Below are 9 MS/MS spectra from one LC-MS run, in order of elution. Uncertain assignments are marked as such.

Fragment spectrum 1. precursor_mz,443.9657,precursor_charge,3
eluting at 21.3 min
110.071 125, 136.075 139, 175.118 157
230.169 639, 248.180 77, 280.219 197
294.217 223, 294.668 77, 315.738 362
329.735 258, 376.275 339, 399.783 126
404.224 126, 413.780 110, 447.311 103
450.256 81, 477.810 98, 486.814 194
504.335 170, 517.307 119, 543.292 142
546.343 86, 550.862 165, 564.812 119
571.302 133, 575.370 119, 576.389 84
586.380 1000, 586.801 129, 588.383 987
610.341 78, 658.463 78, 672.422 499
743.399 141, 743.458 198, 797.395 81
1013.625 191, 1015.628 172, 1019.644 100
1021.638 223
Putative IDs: unknown

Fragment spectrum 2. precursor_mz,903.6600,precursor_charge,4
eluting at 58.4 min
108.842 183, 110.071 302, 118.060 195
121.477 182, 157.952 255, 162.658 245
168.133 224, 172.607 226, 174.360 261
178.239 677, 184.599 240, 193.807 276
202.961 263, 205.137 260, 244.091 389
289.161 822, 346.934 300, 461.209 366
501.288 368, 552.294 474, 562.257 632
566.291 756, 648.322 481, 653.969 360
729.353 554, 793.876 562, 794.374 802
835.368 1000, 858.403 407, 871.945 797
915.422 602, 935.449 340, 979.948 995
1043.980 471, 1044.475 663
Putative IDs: unknown

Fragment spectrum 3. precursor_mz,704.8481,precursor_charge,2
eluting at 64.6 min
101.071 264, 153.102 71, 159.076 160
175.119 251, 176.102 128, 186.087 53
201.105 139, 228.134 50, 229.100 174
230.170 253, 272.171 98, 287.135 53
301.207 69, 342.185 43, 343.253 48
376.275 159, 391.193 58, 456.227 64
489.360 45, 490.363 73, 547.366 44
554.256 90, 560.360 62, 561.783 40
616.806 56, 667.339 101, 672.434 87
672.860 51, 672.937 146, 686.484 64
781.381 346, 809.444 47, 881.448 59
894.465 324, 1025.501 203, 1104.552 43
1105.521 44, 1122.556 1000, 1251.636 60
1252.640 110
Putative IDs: no confident match

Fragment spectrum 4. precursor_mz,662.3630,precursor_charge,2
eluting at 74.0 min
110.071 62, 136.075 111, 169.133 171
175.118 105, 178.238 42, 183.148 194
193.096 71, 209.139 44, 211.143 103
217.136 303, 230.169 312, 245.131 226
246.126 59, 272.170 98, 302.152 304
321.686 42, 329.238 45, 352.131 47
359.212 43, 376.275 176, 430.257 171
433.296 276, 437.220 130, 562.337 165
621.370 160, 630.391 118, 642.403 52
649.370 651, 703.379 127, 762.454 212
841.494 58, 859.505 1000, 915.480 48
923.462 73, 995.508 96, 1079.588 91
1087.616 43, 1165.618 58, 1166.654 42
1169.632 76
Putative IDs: no reliable match

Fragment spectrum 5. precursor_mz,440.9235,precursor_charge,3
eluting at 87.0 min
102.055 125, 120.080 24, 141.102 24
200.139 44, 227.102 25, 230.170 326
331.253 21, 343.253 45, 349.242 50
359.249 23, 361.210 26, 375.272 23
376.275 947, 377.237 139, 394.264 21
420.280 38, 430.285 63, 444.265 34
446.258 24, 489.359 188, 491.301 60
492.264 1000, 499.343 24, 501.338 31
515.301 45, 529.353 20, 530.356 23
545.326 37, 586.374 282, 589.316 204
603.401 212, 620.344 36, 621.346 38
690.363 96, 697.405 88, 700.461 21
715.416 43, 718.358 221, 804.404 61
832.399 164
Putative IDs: {"[TMT6plex]-FDPENIK[TMT6plex]": "good, 90%"}
Formula: C55[13C]8H99N11[15N]2O17
Precursor mass error: -0.3 ppm
Peaks accounted for: y1 376.275; y2 489.359; y3 603.401; b1 377.237; b2 492.264; b3 589.316; b4 718.358; b5 832.399; y1-NH3 359.249; y3-NH3 586.374; y4-NH3 715.416; a1 349.242; a4 690.363; a5 804.404; internal-PE 227.102; E immonium 102.055; F immonium 120.080; whole tag 230.170

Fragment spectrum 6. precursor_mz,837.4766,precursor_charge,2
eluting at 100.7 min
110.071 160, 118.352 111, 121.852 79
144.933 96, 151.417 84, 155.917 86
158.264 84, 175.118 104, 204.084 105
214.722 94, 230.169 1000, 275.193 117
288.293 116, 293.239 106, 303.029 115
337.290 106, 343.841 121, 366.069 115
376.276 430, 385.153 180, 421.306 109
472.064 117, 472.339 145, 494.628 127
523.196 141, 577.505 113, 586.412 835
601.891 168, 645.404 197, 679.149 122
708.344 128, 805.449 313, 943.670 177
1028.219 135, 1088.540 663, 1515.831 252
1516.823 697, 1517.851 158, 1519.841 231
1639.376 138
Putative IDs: none found

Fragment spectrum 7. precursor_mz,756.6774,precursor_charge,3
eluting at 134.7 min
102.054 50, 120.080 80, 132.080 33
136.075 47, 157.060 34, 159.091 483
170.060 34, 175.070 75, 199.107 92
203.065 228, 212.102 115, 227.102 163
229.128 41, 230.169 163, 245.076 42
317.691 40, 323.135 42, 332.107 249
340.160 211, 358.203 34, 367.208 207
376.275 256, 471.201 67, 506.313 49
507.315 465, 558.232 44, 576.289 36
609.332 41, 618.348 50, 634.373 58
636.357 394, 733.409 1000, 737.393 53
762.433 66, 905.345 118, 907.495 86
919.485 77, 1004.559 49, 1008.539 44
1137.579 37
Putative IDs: not identified

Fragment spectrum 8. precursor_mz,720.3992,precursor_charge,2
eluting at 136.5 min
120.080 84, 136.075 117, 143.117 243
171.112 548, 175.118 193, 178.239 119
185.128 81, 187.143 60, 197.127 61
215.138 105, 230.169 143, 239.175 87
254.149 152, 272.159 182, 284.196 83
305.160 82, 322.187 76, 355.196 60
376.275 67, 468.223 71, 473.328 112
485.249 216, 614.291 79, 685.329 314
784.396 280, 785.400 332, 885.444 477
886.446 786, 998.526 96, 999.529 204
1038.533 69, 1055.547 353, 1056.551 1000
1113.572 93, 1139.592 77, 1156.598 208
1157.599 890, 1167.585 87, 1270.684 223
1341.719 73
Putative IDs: unassigned

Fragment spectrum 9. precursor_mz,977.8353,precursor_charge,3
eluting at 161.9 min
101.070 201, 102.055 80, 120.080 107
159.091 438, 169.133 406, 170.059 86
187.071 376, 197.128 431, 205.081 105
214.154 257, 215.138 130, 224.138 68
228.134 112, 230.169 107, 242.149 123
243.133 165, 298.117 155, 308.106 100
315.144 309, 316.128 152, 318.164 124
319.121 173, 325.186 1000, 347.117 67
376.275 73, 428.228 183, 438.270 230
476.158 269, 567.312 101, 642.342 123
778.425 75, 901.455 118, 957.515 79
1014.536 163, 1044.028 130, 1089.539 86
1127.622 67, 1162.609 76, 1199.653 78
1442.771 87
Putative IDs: unknown

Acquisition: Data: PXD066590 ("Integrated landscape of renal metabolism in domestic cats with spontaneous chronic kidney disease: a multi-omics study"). The analysed material came from Felis catus. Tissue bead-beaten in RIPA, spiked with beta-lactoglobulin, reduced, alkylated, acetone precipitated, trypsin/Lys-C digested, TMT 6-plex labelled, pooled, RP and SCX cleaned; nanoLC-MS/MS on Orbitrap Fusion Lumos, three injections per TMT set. Conditions of this sample: material: kidney cortex. Digestion was done with trypsin. Mass spectrometer used: Orbitrap Fusion Lumos.